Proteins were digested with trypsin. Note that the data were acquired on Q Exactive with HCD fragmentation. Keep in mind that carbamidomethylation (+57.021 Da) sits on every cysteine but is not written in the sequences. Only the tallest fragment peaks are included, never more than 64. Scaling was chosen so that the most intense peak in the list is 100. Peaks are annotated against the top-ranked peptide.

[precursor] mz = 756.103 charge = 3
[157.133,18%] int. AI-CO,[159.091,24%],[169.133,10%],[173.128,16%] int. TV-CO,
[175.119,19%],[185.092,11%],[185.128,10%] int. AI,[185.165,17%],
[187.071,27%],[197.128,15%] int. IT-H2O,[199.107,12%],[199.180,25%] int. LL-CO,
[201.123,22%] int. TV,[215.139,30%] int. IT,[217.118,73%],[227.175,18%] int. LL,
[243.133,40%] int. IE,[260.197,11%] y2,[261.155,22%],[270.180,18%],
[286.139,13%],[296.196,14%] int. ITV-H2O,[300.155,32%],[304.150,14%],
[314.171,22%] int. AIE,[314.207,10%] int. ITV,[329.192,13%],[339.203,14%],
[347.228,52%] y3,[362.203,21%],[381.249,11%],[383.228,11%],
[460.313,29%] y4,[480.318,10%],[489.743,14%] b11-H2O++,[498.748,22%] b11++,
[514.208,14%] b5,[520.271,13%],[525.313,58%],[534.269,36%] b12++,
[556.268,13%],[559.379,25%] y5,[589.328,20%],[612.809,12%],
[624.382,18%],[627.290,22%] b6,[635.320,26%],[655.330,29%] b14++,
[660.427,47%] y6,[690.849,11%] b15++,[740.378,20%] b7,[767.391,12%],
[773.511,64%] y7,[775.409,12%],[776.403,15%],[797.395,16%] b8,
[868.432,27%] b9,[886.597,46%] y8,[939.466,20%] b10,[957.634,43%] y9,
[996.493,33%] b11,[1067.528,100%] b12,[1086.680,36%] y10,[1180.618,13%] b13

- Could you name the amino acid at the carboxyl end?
  K (lysine).

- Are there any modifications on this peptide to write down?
  No modification to report.

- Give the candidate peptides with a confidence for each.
  1. SMTGHLLGAAGAIEAIITVLSIK	secure, 99%

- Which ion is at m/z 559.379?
  That's y5 at m/z 559.379, in other words the last 5 residues (VLSIK), charge 1+.

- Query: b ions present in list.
  b5, b6, b7, b8, b9, b10, b11, b12, b13, b14 and b15.

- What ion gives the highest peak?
  The signal at m/z 1067.528 is annotated b12: the first 12 residues (SMTGHLLGAAGA), charge 1+.

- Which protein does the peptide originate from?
  3-oxoacyl-[acyl-carrier-protein] synthase 2 (Cthe_0932, A3DDY7, Acetivibrio thermocellus), residues 335 to 357.